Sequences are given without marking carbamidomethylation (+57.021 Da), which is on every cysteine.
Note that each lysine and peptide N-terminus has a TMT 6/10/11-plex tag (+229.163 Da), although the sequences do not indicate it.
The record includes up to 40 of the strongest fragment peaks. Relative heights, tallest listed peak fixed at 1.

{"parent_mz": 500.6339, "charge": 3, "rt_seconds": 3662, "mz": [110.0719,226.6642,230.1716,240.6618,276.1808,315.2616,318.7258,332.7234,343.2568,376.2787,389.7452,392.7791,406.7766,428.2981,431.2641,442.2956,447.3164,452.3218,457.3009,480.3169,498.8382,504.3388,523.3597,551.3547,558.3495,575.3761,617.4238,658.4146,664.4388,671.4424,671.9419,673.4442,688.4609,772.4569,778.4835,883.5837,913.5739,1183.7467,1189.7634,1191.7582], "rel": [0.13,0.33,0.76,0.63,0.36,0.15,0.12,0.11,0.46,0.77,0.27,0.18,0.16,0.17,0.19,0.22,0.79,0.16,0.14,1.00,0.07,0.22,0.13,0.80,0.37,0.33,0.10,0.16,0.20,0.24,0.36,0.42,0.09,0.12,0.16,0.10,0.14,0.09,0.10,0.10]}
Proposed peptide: LHALNM[Oxidation]QAK
Posterior probability: 0.99
Runners-up: none in contention
PTMs: oxidation on M6; Calculated monoisotopic mass: 1498.8696 Da; Mass error: +6.9 ppm; Cleavages seen: 8 of 8; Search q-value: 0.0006; Organism: Desulfitobacterium hafniense; Measured neutral mass: 1498.880 Da; Specificity: one end was not made by the enzyme; Order not fixed by the main ion series: none
Matched peaks: 376.2787: y1 +K; 447.3164: y2 +A; 575.3761: y3 +Q; 343.2568: b1 +L; 480.3169: b2 +H; 240.6618: b2++; 551.3547: b3 +A; 276.1808: b3++; 664.4388: b4 +L; 332.7234: b4++; 778.4835: b5 +N; 389.7452: b5++; 558.3495: y3-NH3; 658.4146: y4-CH4SO; 772.4569: y5-CH4SO; 315.2616: a1; 452.3218: a2; 523.3597: a3; 110.0719: imm(H); 230.1716: cleaved tag

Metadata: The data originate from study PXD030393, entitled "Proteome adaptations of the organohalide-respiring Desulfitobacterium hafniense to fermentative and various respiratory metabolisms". Sample from Desulfitobacterium hafniense DCB-2. Sample details: strain: DCB-2; material: cells; extract: OFF-Gel peptide fraction; fraction: 12. The digesting enzyme was trypsin. Acquisition details: instrument Orbitrap Fusion Lumos, fragmentation HCD.